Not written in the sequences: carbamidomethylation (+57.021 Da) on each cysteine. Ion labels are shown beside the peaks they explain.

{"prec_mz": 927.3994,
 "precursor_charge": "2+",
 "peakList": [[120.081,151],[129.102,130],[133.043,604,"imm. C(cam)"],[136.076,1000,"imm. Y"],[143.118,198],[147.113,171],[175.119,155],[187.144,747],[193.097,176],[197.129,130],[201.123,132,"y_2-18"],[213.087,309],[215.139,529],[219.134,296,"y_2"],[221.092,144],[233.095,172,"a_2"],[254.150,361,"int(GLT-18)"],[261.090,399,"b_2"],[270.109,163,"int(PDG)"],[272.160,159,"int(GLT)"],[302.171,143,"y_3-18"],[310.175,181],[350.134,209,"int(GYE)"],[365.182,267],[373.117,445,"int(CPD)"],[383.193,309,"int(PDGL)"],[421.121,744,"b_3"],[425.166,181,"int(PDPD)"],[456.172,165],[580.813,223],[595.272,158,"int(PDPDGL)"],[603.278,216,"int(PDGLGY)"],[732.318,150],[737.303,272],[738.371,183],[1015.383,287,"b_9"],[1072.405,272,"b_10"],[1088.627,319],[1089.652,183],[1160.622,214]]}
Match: MECPDPDGLGYEGLTLS (probable, 90%)
Chemical formula: C78H120N18O30S2 | Calculated mass: 1852.7859 Da | Mass error: -0.9 ppm | Bonds covered: 5 of 16 | Measured neutral mass: 1852.784 Da | Order not shown by the fragments: M1-E2, P4-L9, Y11-T15, L16-S17

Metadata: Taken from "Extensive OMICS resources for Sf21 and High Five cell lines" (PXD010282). Species in the dataset: Spodoptera frugiperda and Trichoplusia ni. The sample: strain: Sf21; material: cells; extract: tryptic peptides, high pH reversed-phase prefractionated; method: MaxQuant Andromeda peak list, HCD FTMS. Proteolytic enzyme: trypsin. The peak lists were processed by MaxQuant, which moves fragments of known charge to their 1+ m/z.